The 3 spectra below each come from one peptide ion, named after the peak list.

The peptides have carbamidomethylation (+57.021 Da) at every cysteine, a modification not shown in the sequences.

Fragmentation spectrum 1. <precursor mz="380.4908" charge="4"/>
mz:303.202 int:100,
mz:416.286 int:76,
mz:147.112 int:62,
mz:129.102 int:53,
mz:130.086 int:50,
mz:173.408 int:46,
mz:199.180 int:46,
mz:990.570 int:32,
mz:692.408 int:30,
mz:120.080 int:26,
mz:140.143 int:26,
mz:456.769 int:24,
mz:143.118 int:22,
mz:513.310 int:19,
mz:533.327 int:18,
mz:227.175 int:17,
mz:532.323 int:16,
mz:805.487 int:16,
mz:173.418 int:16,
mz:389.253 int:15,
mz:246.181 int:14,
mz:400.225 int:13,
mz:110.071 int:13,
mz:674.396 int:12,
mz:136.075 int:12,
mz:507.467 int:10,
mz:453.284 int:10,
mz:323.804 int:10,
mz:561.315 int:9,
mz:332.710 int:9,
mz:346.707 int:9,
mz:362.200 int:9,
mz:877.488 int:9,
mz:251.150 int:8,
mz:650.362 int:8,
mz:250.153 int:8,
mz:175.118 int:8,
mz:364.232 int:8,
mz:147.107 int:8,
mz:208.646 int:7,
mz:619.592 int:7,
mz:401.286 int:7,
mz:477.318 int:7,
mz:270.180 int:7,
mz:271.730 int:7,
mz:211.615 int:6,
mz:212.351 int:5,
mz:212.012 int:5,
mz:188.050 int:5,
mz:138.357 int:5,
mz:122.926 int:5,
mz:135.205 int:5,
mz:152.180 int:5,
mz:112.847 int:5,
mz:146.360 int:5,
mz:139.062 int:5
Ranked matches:
1. LLIHQSLAGGIIGVK [0.99]
Explained intensity: 57%
Protein's organism: Homo sapiens
Labelled peaks:
mz:303.202 int:100 "y(3)",
mz:416.286 int:76 "y(4)",
mz:147.112 int:62 "y(1)",
mz:129.102 int:53 "y(1)-18",
mz:130.086 int:50 "y(1)-17",
mz:173.408 int:46 "unassigned",
mz:199.180 int:46 "a(2)",
mz:990.570 int:32 "b(10)",
mz:692.408 int:30 "b(6)",
mz:120.080 int:26 "unassigned",
mz:140.143 int:26 "unassigned",
mz:456.769 int:24 "unassigned",
mz:143.118 int:22 "unassigned",
mz:513.310 int:19 "unassigned",
mz:533.327 int:18 "unassigned",
mz:227.175 int:17 "b(2)",
mz:532.323 int:16 "unassigned",
mz:805.487 int:16 "b(7)",
mz:173.418 int:16 "unassigned",
mz:389.253 int:15 "unassigned",
mz:246.181 int:14 "y(2)",
mz:400.225 int:13 "unassigned",
mz:110.071 int:13 "immonium H",
mz:674.396 int:12 "b(6)-18",
mz:136.075 int:12 "unassigned",
mz:507.467 int:10 "unassigned",
mz:453.284 int:10 "unassigned",
mz:323.804 int:10 "unassigned",
mz:561.315 int:9 "unassigned",
mz:332.710 int:9 "unassigned",
mz:346.707 int:9 "b(6)^2+",
mz:362.200 int:9 "unassigned",
mz:877.488 int:9 "unassigned",
mz:251.150 int:8 "int IH",
mz:650.362 int:8 "unassigned",
mz:250.153 int:8 "unassigned",
mz:175.118 int:8 "unassigned",
mz:364.232 int:8 "int LIH",
mz:147.107 int:8 "unassigned",
mz:208.646 int:7 "y(4)^2+",
mz:619.592 int:7 "unassigned",
mz:401.286 int:7 "unassigned",
mz:477.318 int:7 "b(4)",
mz:270.180 int:7 "int IGV",
mz:271.730 int:7 "unassigned",
mz:211.615 int:6 "unassigned",
mz:212.351 int:5 "unassigned",
mz:212.012 int:5 "unassigned",
mz:188.050 int:5 "unassigned",
mz:138.357 int:5 "unassigned",
mz:122.926 int:5 "unassigned",
mz:135.205 int:5 "unassigned",
mz:152.180 int:5 "unassigned",
mz:112.847 int:5 "unassigned",
mz:146.360 int:5 "unassigned",
mz:139.062 int:5 "unassigned"

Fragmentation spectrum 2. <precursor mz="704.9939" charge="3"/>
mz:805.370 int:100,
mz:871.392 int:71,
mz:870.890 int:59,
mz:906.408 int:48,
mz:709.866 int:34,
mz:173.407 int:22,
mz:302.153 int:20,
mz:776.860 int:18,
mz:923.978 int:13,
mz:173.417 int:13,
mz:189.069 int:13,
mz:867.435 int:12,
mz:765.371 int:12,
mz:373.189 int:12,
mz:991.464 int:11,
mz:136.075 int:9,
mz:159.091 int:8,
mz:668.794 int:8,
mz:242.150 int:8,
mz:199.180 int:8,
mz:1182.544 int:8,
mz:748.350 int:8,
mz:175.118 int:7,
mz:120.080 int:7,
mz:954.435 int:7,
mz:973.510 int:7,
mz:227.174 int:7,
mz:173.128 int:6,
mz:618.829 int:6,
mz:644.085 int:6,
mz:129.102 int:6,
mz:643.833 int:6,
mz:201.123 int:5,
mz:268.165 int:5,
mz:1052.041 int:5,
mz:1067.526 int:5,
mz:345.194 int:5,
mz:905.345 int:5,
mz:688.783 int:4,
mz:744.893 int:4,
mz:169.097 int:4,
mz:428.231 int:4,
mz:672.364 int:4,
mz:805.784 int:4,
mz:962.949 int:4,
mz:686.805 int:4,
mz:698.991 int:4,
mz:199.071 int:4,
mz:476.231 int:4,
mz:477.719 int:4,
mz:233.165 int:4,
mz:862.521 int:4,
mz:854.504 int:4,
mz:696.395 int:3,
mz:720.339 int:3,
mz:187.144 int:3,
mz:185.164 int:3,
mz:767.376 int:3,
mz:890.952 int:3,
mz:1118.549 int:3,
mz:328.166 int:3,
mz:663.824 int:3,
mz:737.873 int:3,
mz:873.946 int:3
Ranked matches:
1. MGLAMGGGGGASFDRAIEMER [0.90]
Explained intensity: 57%
Protein's organism: Homo sapiens
Labelled peaks:
mz:805.370 int:100 "y(16)^2+",
mz:871.392 int:71 "y(17)^2+ M+1",
mz:870.890 int:59 "y(17)^2+",
mz:906.408 int:48 "y(18)^2+",
mz:709.866 int:34 "unassigned",
mz:173.407 int:22 "unassigned",
mz:302.153 int:20 "b(3)",
mz:776.860 int:18 "y(15)^2+",
mz:923.978 int:13 "unassigned",
mz:173.417 int:13 "unassigned",
mz:189.069 int:13 "b(2)",
mz:867.435 int:12 "unassigned",
mz:765.371 int:12 "unassigned",
mz:373.189 int:12 "b(4)",
mz:991.464 int:11 "y(20)^2+",
mz:136.075 int:9 "unassigned",
mz:159.091 int:8 "unassigned",
mz:668.794 int:8 "unassigned",
mz:242.150 int:8 "int GLA",
mz:199.180 int:8 "unassigned",
mz:1182.544 int:8 "unassigned",
mz:748.350 int:8 "y(14)^2+",
mz:175.118 int:7 "y(1)",
mz:120.080 int:7 "immonium F",
mz:954.435 int:7 "y(19)-17^2+",
mz:973.510 int:7 "unassigned",
mz:227.174 int:7 "unassigned",
mz:173.128 int:6 "unassigned",
mz:618.829 int:6 "unassigned",
mz:644.085 int:6 "unassigned",
mz:129.102 int:6 "unassigned",
mz:643.833 int:6 "unassigned",
mz:201.123 int:5 "unassigned",
mz:268.165 int:5 "unassigned",
mz:1052.041 int:5 "unassigned",
mz:1067.526 int:5 "unassigned",
mz:345.194 int:5 "a(4)",
mz:905.345 int:5 "unassigned",
mz:688.783 int:4 "unassigned",
mz:744.893 int:4 "unassigned",
mz:169.097 int:4 "unassigned",
mz:428.231 int:4 "unassigned",
mz:672.364 int:4 "unassigned",
mz:805.784 int:4 "unassigned",
mz:962.949 int:4 "y(19)^2+",
mz:686.805 int:4 "unassigned",
mz:698.991 int:4 "precursor-18^3+",
mz:199.071 int:4 "unassigned",
mz:476.231 int:4 "unassigned",
mz:477.719 int:4 "unassigned",
mz:233.165 int:4 "unassigned",
mz:862.521 int:4 "unassigned",
mz:854.504 int:4 "unassigned",
mz:696.395 int:3 "unassigned",
mz:720.339 int:3 "unassigned",
mz:187.144 int:3 "unassigned",
mz:185.164 int:3 "unassigned",
mz:767.376 int:3 "unassigned",
mz:890.952 int:3 "unassigned",
mz:1118.549 int:3 "unassigned",
mz:328.166 int:3 "unassigned",
mz:663.824 int:3 "unassigned",
mz:737.873 int:3 "unassigned",
mz:873.946 int:3 "unassigned"

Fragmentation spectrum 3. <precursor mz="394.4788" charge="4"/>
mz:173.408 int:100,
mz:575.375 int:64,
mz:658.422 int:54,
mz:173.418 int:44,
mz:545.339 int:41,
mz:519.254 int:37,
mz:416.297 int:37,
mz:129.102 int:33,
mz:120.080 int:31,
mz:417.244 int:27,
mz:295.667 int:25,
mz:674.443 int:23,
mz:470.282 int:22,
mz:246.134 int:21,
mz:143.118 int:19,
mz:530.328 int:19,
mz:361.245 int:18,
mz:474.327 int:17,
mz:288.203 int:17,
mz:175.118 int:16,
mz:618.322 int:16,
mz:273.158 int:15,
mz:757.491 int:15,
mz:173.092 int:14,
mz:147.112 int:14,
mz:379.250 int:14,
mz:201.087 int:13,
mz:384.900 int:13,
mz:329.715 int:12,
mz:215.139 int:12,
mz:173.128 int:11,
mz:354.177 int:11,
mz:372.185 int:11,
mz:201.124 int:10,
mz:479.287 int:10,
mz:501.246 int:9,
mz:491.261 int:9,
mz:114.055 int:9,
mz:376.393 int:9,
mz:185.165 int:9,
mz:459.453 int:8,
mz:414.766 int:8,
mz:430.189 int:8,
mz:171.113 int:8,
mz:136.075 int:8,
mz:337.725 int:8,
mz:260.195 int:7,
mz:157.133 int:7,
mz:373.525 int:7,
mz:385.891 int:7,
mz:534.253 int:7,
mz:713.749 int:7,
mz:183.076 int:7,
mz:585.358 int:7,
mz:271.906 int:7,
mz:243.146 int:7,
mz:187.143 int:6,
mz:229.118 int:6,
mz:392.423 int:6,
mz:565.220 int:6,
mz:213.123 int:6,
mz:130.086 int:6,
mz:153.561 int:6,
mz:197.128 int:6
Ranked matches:
1. GGKEFVEAVLELRK [0.99]
Explained intensity: 37%
Protein's organism: Homo sapiens
Labelled peaks:
mz:173.408 int:100 "unassigned",
mz:575.375 int:64 "unassigned",
mz:658.422 int:54 "y(5)",
mz:173.418 int:44 "unassigned",
mz:545.339 int:41 "y(4)",
mz:519.254 int:37 "b(5)",
mz:416.297 int:37 "y(3)",
mz:129.102 int:33 "y(1)-18",
mz:120.080 int:31 "immonium F",
mz:417.244 int:27 "unassigned",
mz:295.667 int:25 "unassigned",
mz:674.443 int:23 "unassigned",
mz:470.282 int:22 "y(8)-18^2+",
mz:246.134 int:21 "unassigned",
mz:143.118 int:19 "unassigned",
mz:530.328 int:19 "unassigned",
mz:361.245 int:18 "unassigned",
mz:474.327 int:17 "unassigned",
mz:288.203 int:17 "unassigned",
mz:175.118 int:16 "unassigned",
mz:618.322 int:16 "b(6)",
mz:273.158 int:15 "unassigned",
mz:757.491 int:15 "y(6)",
mz:173.092 int:14 "unassigned",
mz:147.112 int:14 "y(1)",
mz:379.250 int:14 "y(6)^2+",
mz:201.087 int:13 "unassigned",
mz:384.900 int:13 "unassigned",
mz:329.715 int:12 "y(5)^2+",
mz:215.139 int:12 "unassigned",
mz:173.128 int:11 "unassigned",
mz:354.177 int:11 "b(4)-18",
mz:372.185 int:11 "b(4)",
mz:201.124 int:10 "unassigned",
mz:479.287 int:10 "y(8)^2+",
mz:501.246 int:9 "b(5)-18",
mz:491.261 int:9 "a(5)",
mz:114.055 int:9 "unassigned",
mz:376.393 int:9 "unassigned",
mz:185.165 int:9 "unassigned",
mz:459.453 int:8 "unassigned",
mz:414.766 int:8 "y(7)^2+",
mz:430.189 int:8 "unassigned",
mz:171.113 int:8 "unassigned",
mz:136.075 int:8 "unassigned",
mz:337.725 int:8 "unassigned",
mz:260.195 int:7 "unassigned",
mz:157.133 int:7 "unassigned",
mz:373.525 int:7 "unassigned",
mz:385.891 int:7 "unassigned",
mz:534.253 int:7 "unassigned",
mz:713.749 int:7 "unassigned",
mz:183.076 int:7 "unassigned",
mz:585.358 int:7 "unassigned",
mz:271.906 int:7 "unassigned",
mz:243.146 int:7 "b(3)",
mz:187.143 int:6 "unassigned",
mz:229.118 int:6 "unassigned",
mz:392.423 int:6 "unassigned",
mz:565.220 int:6 "unassigned",
mz:213.123 int:6 "unassigned",
mz:130.086 int:6 "y(1)-17",
mz:153.561 int:6 "unassigned",
mz:197.128 int:6 "unassigned"

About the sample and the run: The sample material stems from Homo sapiens. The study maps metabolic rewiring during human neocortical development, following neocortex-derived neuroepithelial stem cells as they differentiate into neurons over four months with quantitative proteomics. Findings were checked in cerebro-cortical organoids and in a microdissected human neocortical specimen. The digestion used trypsin. Measured on Orbitrap Fusion (HCD).